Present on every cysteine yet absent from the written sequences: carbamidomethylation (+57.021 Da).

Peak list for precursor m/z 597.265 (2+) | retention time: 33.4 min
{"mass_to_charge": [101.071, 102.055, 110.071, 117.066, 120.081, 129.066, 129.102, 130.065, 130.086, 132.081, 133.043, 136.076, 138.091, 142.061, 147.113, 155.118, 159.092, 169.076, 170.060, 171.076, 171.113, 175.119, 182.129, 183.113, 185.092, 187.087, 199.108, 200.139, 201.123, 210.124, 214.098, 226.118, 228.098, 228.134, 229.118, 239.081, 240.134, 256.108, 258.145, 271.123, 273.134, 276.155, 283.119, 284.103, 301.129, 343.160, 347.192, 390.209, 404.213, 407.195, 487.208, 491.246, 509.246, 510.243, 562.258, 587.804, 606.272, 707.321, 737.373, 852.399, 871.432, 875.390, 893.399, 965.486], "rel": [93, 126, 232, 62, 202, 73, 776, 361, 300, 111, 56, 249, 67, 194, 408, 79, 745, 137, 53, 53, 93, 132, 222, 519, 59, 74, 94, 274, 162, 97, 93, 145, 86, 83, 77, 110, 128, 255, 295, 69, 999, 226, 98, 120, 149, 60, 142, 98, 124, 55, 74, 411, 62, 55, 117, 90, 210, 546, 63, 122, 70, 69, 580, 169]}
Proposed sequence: NWWTDSGAEK
Confidence in the match: high
Neutral mass: 1192.515 Da
Peak labels:
101.071  internal GA-CO
102.055  imm. E
129.066  internal GA
129.102  y_1-H2O
130.086  y_1-NH3
147.113  y_1
159.092  imm. W
258.145  y_2-H2O
273.134  a_2
276.155  y_2
283.119  b_2-H2O
284.103  b_2-NH3
301.129  b_2
347.192  y_3
404.213  y_4
487.208  b_3
491.246  y_5
606.272  y_6
707.321  y_7
875.390  y_8-H2O
893.399  y_8

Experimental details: Enzyme: trypsin. The mass spectrometer was Q Exactive HF-X.